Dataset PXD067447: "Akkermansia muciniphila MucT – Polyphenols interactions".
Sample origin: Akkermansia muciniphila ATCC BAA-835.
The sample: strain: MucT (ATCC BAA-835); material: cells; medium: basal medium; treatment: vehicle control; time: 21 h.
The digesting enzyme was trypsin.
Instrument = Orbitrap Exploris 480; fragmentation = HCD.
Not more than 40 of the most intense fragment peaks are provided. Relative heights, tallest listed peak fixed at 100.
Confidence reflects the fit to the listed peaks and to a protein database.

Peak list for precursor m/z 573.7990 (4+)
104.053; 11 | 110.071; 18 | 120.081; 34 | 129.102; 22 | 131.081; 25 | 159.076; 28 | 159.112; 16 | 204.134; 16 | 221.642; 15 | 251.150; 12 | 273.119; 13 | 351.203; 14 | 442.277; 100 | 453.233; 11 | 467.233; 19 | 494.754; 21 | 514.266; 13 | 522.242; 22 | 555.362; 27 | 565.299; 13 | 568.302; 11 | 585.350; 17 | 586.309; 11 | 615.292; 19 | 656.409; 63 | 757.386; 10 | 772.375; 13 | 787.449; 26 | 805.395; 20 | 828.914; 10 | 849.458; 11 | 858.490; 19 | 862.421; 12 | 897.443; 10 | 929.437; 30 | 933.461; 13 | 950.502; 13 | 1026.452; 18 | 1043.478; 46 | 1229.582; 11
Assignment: TGNLLHLSGGISVNGDDKYFGK
Assignment confidence: 0.99
Mods: none
Chemical formula: C101H158N28O33
Matched intensity: 50%
Bonds covered: 14 of 21
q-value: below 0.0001
Taxon: Akkermansia muciniphila
Labelled peaks: 1043.478 y(9), 120.081 immonium F, 929.437 y(8), 159.076 b(2), 131.081 a(2), 129.102 y(1)-H2O, 522.242 y(9)(2+), 467.233 y(13)(3+), 615.292 y(11)(2+), 110.071 immonium H, 1026.452 y(9)-NH3, 204.134 y(2), 351.203 y(3), 772.375 y(15)(2+), 514.266 y(4), 950.502 b(10), 273.119 b(3), 251.150 int. LH, 1229.582 y(11), 897.443 y(17)(2+), 828.914 y(16)(2+), 757.386 y(6)
Likely also present: RWKDFEAMTLPVAR (3+), giving 442.277 y(4), 555.362 y(5), 586.309 b(4), 656.409 y(6), 787.449 y(7), 858.490 y(8), 862.421 b(6), 933.461 b(7)